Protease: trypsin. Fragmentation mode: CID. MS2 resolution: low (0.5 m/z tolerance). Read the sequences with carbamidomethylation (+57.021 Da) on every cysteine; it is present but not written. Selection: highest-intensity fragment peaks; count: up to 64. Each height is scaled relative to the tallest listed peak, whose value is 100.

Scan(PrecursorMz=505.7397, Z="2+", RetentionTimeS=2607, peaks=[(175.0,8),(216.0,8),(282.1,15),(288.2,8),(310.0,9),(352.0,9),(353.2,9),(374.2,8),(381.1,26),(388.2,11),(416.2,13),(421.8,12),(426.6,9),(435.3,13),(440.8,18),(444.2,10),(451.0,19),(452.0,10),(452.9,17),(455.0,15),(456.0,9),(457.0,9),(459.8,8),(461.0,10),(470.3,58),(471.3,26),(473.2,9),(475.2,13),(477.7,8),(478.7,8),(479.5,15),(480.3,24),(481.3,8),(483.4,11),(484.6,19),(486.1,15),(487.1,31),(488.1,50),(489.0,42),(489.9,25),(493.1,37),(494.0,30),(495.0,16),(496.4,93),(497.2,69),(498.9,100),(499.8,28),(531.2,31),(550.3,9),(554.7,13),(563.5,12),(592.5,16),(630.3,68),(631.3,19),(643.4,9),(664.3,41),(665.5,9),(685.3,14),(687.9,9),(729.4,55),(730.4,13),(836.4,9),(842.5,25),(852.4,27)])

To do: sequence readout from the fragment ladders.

The precursor ion at m/z 505.7397 carries charge 2+, so its neutral mass is 1009.465 Da.

y series, C-terminal end first, starting from the mass of water plus a proton (19.018):
y1 175.0: +156.0 = R
y2 288.2: +113.2 = L/I
y3 435.3: +147.1 = F
y4 550.3: +115.0 = D
y5 664.3: +114.0 = N
y7 852.4: +188.1 = a gap that may be G + M, or S + T (this step gives no order)
The last y ion falls 158.1 short of MH+, which corresponds to a gap that may be A + S, or G + T (this step gives no order)

Stepping through the b ions from the N-terminus, beginning from a proton (1.007):
b 216.0: +215.0 = a gap that may be K/Q + S, or N + T (this step gives no order)
b 461.0: +245.0 = a gap that may be M + N (this step gives no order)
b 836.4: +375.4 = a gap, not read here
Between the last b ion and the whole peptide (MH+ - H2O): 156.1 = R

Given the precursor mass, the b ion at 216.0 and the y ion at 852.4 break bonds that are 56.9 apart: G
Given the precursor mass, the b ion at 216.0 and the y ion at 664.3 break bonds that are 131.2 apart: M

These steps get as far as {158.1}GMNDFLR, leaving the gaps open. Mass does not tell L from I, so L stands for either.

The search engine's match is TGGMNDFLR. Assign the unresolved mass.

TG accounts for the 158.1 gap (calc. 158.069).
The whole peptide comes to 1009.465 Da, against 1009.465 measured.

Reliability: confident, 99%
Peak labels: 175.0 is y1, 216.0 is b3, 288.2 is y2, 435.3 is y3, 444.2 is b5-NH3, 461.0 is b5, 496.4 is precursor-H2O++, 550.3 is y4, 664.3 is y5, 665.5 is y5 isotope, 836.4 is b8, 852.4 is y7